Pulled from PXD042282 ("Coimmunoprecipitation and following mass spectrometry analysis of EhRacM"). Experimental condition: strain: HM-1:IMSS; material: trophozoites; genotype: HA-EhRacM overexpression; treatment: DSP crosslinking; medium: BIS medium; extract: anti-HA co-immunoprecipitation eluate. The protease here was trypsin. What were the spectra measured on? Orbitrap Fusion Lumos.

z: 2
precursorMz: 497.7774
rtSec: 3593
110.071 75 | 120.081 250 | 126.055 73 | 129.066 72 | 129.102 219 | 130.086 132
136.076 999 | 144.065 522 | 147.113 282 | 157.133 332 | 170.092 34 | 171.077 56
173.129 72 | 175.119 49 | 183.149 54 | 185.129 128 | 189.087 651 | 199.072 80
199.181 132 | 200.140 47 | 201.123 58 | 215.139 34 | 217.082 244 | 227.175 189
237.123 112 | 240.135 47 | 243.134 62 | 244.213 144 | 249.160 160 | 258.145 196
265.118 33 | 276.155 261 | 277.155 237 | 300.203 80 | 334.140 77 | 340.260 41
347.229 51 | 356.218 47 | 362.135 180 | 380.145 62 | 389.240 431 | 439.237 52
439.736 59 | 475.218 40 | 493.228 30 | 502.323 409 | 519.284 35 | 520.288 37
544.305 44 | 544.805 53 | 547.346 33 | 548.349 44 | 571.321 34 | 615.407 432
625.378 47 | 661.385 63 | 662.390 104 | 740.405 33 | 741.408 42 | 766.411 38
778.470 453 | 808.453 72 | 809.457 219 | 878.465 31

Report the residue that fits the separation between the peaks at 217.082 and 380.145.
The interval measures 163.063 and matches tyrosine (Y), residue mass 163.063.

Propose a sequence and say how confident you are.
DTYLILEK
Certainty: 99%

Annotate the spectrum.
147.113 (y1) | 276.155 (y2) | 389.240 (y3) | 502.323 (y4) | 615.407 (y5) | 778.470 (y6) | 217.082 (b2) | 380.145 (b3) | 493.228 (b4) | 129.102 (y1-H2O) | 130.086 (y1-NH3) | 258.145 (y2-H2O) | 199.072 (b2-H2O) | 362.135 (b3-H2O) | 475.218 (b4-H2O) | 189.087 (a2) | 199.181 (internal LI-CO) | 215.139 (internal LE-CO) | 227.175 (internal LI) | 237.123 (internal TY-CO) | 243.134 (internal LE) | 249.160 (internal YL-CO) | 265.118 (internal TY) | 277.155 (internal YL) | 340.260 (internal LIL) | 356.218 (internal ILE) | 136.076 (Imm-Y)
Probable co-eluting peptide: ALFNSITVK (2+), giving 185.129 (b2) | 347.229 (y3) | 547.346 (y5) | 661.385 (y6) | 808.453 (y7)